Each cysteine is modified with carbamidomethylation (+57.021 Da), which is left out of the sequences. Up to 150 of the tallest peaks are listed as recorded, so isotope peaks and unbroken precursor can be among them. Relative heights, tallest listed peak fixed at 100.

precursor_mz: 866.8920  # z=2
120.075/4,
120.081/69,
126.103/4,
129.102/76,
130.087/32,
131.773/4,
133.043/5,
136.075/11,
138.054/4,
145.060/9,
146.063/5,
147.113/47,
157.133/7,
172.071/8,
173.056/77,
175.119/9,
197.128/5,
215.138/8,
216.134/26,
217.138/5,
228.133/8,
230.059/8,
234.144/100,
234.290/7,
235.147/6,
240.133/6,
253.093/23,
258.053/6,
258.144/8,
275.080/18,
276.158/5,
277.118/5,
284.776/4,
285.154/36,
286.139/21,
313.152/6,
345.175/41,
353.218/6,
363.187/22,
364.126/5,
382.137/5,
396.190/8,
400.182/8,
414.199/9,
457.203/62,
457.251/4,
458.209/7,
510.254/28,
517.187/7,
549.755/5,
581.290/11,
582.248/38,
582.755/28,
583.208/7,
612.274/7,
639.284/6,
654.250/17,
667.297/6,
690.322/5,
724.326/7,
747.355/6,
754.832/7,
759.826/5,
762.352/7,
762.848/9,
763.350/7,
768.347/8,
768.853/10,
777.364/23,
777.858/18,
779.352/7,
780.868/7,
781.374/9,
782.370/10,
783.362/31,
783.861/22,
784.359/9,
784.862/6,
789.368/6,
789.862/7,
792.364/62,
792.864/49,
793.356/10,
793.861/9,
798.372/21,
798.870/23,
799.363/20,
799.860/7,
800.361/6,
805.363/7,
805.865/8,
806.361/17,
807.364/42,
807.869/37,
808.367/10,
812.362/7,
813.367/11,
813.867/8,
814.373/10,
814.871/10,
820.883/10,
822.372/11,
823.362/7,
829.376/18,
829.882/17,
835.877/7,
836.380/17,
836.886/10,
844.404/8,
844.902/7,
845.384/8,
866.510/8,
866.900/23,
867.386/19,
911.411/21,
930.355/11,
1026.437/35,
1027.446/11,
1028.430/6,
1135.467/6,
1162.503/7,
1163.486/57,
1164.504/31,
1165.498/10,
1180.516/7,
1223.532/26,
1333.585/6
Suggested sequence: (carb)-EINGIHDESNAFESK, 0.99
PTMs: carbamylation on the N-terminus
Chemical formula: C72H109N21O29
Calculated monoisotopic mass: 1731.7700 Da
Matched intensity: 51%
Cleavages seen: 13 of 14
Protein match: LIM domain only protein 7 (LMO7, Q8WWI1)
Species: Homo sapiens
Neutral mass: 1731.769 Da
Peak labels: 234.144 y2, 173.056 b1, 129.102 y1-H2O, 120.081 imm. F, 457.203 b4, 1163.486 y10, 147.113 y1, 345.175 y3-H2O, 582.248 y10++, 285.154 internal-ING, 1026.437 y9, 130.087 y1-NH3, 510.254 y4, 582.755 y10++ 13C, 1223.532 b11, 216.134 y2-H2O, 253.093 internal-HD, 363.187 y3, 911.411 y8, 286.139 b2, 1027.446 y9 13C, 822.372 b7, 581.290 y5, 782.370 y7, 145.060 a1, 781.374 y14++ 13C, 172.071 internal-NG, 400.182 b3, 258.144 a2, 228.133 internal-IN, 780.868 y14++, 724.326 y13++, 458.209 b4 13C, 612.274 b11++, 1333.585 y12, 667.297 y12++, 1135.467 b10-NH3, 235.147 y2 13C, 217.138 y2-H2O 13C, 690.322 b6-NH3, 277.118 internal-FE, 382.137 internal-HDE, 364.126 internal-HDE-H2O

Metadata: This one is from Homo sapiens. Cleaved with trypsin. MS/MS fragmentation: HCD.